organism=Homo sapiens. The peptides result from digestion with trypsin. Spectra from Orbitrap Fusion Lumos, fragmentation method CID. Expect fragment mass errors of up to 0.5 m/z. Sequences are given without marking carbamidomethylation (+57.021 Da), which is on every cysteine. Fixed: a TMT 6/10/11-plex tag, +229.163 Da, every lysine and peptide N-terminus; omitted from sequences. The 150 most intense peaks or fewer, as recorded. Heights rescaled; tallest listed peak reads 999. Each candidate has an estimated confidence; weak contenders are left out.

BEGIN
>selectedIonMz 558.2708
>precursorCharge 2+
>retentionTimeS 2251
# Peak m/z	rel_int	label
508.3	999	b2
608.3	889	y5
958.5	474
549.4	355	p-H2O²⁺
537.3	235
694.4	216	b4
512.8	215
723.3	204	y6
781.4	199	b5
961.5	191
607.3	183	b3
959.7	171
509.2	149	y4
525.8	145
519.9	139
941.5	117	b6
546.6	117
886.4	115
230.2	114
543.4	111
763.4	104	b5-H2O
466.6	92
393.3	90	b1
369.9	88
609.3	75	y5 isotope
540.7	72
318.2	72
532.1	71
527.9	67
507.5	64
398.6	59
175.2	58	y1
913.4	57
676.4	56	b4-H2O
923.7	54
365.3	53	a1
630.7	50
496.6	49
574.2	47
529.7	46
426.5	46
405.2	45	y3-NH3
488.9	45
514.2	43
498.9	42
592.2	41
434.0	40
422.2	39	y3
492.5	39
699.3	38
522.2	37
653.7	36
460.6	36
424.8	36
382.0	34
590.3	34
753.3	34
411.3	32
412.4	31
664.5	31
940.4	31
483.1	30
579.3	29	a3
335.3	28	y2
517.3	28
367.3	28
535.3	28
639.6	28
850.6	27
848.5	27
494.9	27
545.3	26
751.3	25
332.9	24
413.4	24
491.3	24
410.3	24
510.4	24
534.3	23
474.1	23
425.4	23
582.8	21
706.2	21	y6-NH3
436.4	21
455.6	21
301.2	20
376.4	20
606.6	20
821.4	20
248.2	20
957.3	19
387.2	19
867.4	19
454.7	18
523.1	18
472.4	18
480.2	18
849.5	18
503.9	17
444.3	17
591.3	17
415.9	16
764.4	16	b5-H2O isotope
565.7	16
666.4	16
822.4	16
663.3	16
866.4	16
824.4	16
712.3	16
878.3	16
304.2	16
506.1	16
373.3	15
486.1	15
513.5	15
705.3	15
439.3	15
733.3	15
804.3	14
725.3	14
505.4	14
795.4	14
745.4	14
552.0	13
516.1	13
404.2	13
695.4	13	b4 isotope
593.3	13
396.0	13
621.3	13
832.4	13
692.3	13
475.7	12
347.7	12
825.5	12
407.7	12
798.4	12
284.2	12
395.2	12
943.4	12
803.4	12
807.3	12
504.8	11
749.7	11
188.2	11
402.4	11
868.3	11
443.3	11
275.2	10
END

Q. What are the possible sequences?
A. {"YDVSSCR": "confident"}